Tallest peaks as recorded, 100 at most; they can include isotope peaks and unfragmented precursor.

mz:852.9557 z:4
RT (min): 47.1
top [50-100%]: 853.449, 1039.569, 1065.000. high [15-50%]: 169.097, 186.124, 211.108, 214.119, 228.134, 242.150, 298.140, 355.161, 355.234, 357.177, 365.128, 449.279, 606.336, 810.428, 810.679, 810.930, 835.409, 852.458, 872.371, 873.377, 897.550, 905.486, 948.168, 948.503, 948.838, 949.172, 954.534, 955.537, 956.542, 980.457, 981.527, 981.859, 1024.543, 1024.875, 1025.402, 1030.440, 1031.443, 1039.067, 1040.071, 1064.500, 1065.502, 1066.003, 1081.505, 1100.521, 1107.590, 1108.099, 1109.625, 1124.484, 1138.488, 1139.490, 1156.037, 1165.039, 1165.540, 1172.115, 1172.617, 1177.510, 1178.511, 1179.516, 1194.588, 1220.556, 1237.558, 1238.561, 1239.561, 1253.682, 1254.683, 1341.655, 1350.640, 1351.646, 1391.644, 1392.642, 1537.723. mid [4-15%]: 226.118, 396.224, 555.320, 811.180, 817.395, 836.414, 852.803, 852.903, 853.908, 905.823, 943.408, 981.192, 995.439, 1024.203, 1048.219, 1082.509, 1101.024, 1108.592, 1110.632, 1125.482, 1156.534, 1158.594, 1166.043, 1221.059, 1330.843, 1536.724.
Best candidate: IGPAEVESALVEHPAVAESAVVGSPDPIRGEVVK
Chance of being right: 90%
Close rivals: none close
Molecular formula: C150H246N40O50; Theoretical neutral mass: 3407.7936 Da; Precursor error: +0.0 ppm; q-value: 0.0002; Taxon: Homo sapiens
Peak identities: internal GPA = 226.118; internal AVA = 242.150; internal PAE = 298.140; internal GPAE = 355.161; y8++ = 449.279; y10++ = 555.320; y32++++ = 810.428; y32++++ isotope = 810.679; y32++++ 2nd isotope = 810.930; y32++++ 3rd isotope = 811.180; y8+ = 897.550; y18++ = 905.486; y28+++ = 948.168; y28+++ isotope = 948.503; y28+++ 2nd isotope = 948.838; y28+++ 3rd isotope = 949.172; y29+++ = 981.192; y20-H2O++ = 981.527; y30+++ = 1024.203; y30+++ isotope = 1024.543; y30+++ 2nd isotope = 1024.875; y21++ = 1039.067; y21++ isotope = 1039.569; y21++ 2nd isotope = 1040.071; y22++ = 1107.590; y22++ isotope = 1108.099; y22++ 2nd isotope = 1108.592; y10+ = 1109.625; y10+ isotope = 1110.632; y23++ = 1172.115; y23++ isotope = 1172.617; y12+ = 1253.682; y12+ isotope = 1254.683

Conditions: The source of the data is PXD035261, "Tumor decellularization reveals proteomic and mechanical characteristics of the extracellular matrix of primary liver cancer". The sample was obtained from Homo sapiens. Digestion was done with trypsin. Fragment spectra were generated by HCD and measured on Orbitrap Fusion Lumos.